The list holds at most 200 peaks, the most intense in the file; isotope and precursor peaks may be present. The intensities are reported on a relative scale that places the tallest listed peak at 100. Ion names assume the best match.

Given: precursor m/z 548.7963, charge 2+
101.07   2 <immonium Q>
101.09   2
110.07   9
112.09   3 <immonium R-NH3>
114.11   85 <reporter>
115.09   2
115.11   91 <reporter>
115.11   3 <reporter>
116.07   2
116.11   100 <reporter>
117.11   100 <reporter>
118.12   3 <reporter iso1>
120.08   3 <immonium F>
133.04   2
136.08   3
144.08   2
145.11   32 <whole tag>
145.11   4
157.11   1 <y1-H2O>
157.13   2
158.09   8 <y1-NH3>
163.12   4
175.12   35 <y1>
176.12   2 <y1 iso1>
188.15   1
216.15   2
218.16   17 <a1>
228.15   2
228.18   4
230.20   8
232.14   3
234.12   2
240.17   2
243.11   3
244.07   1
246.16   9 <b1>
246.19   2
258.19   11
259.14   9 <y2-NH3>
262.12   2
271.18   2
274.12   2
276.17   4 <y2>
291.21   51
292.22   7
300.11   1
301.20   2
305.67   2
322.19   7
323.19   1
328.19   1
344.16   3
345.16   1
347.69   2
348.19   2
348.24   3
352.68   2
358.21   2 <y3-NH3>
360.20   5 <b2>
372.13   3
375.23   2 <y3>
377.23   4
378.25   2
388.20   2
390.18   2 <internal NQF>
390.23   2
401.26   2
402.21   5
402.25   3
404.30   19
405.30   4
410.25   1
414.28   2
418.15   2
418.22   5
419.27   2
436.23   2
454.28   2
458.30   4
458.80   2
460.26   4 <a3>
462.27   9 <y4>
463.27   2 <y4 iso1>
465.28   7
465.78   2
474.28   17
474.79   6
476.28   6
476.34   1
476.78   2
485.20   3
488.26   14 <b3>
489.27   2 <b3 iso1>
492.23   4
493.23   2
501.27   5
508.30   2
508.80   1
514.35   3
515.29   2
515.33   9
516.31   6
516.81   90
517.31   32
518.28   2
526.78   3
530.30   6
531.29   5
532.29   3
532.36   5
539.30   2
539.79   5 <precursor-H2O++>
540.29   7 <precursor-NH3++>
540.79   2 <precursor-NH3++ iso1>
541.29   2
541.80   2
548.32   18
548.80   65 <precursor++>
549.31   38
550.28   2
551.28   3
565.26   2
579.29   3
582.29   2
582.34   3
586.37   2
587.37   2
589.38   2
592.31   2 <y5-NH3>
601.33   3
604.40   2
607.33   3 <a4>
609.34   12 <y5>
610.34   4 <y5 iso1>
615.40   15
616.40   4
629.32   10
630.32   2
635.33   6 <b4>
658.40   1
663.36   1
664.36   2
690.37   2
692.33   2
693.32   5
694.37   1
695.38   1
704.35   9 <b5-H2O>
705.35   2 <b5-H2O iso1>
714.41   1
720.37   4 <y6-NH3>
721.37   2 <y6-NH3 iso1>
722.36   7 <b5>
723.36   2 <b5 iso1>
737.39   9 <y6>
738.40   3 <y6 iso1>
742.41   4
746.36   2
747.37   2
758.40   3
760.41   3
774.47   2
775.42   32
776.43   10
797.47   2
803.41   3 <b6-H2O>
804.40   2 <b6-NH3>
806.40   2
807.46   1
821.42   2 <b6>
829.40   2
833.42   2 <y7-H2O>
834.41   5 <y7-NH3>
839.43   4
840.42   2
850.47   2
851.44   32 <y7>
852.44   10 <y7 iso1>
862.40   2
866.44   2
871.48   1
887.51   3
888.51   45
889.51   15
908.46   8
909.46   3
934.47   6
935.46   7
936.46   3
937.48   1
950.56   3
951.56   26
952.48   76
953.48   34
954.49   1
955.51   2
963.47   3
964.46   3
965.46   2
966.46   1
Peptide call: [+144.1021]-TNQFSVTR, probability 0.99
Mods: an iTRAQ 4-plex tag on the N-terminus
Molecular formula: C44[13C]3H77N14[15N]O15
Matched intensity: 45%
Cleavages seen: 7 of 7
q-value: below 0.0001
Organism: Mus musculus
Order not shown by the fragments: none

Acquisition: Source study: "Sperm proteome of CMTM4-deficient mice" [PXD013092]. The sample material stems from Mus musculus. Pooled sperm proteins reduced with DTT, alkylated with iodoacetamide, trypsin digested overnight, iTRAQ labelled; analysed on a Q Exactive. Conditions of this sample: material: sperm; itraq mix: Cmtm4 knockout and wild type. Protease: trypsin. Tandem mass spectra were obtained on Q Exactive.